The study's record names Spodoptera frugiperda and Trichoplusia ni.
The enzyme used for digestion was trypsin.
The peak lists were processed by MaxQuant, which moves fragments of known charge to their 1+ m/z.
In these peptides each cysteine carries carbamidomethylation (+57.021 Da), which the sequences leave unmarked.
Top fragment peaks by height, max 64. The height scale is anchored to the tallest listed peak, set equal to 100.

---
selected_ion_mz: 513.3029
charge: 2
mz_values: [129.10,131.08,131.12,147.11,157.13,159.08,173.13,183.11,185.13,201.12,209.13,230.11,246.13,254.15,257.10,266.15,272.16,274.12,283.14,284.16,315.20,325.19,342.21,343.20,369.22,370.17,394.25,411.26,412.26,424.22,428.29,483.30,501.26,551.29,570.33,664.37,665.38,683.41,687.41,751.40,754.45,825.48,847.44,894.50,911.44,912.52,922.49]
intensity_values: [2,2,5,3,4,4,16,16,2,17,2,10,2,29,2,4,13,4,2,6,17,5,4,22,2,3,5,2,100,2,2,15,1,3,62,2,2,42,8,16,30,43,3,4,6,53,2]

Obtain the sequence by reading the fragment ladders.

Taking the precursor at m/z 513.3029 with its charge of 2+, we get a neutral mass of 1024.591 Da.

y series, C-terminal residue first, counted from water plus a proton (19.018):
y1 147.11: +128.09 = K
y3 315.20: +168.09 = tentatively A + P, order unknown
y4 412.26: +97.06 = P
y5 483.30: +71.04 = A
y6 570.33: +87.03 = S
y7 683.41: +113.08 = L/I
y8 754.45: +71.04 = A
y9 825.48: +71.03 = A
y10 912.52: +87.04 = S
Step from the last y ion to MH+: 113.08 = L/I

b ladder as read from the N-terminus, with a proton (1.007) as the base:
b2 201.12: +200.11 = tentatively L/I + S, or T + V, order unknown
b3 272.16: +71.04 = A
b4 343.20: +71.04 = A

Together the steps give LSAALSAP[168.09]K, with each open stretch written as its mass. Mass does not tell L from I, so L stands for either.

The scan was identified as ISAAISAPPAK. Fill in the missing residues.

168.09 = PA (calculated 168.090)
The whole peptide comes to 1024.592 Da, against 1024.591 measured.

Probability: 0.99
Peaks accounted for: 412.26 y4; 570.33 y6; 912.52 y10; 825.48 y9; 683.41 y7; 754.45 y8; 254.15 b3-H2O; 343.20 b4; 201.12 b2; 315.20 y3; 173.13 a2; 183.11 b2-H2O; 483.30 y5; 272.16 b3; 230.11 int. SAA; 325.19 b4-H2O; 157.13 int. AI-CO; 159.08 int. SA; 894.50 y10-H2O; 342.21 y7++; 266.15 int. APP; 147.11 y1; 185.13 int. AI; 131.08 int. SA-CO; 369.22 y8-NH3++; 129.10 y1-H2O